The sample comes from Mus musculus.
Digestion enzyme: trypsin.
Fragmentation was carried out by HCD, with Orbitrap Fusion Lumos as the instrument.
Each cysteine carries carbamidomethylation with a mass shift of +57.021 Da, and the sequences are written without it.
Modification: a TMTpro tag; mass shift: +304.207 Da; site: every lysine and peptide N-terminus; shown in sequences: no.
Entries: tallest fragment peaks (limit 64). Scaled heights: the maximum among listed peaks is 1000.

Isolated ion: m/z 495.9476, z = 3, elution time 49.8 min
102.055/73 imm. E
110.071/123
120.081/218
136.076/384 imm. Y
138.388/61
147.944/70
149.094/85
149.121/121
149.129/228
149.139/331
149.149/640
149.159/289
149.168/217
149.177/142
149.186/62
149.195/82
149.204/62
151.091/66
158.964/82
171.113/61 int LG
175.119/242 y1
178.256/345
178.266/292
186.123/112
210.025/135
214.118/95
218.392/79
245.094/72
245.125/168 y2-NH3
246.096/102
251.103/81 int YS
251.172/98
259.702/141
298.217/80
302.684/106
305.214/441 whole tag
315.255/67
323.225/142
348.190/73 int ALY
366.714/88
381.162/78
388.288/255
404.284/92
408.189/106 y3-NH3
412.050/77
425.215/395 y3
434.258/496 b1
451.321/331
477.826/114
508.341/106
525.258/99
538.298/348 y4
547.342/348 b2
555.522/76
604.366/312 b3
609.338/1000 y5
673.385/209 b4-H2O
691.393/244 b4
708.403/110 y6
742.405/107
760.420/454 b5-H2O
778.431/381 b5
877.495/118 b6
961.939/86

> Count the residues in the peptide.
Residues: 11.

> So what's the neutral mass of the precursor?
The neutral mass is 1484.821 Da, from (m/z − 1.00728) × 3.

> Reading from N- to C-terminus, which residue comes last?
R, arginine.

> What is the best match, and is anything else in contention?
ELGSSVALYSR, 99%

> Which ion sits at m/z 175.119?
What appears at m/z 175.119 is y1, namely the last residue (R), charge 1+.

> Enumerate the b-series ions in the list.
b1, b2, b3, b4, b5 and b6.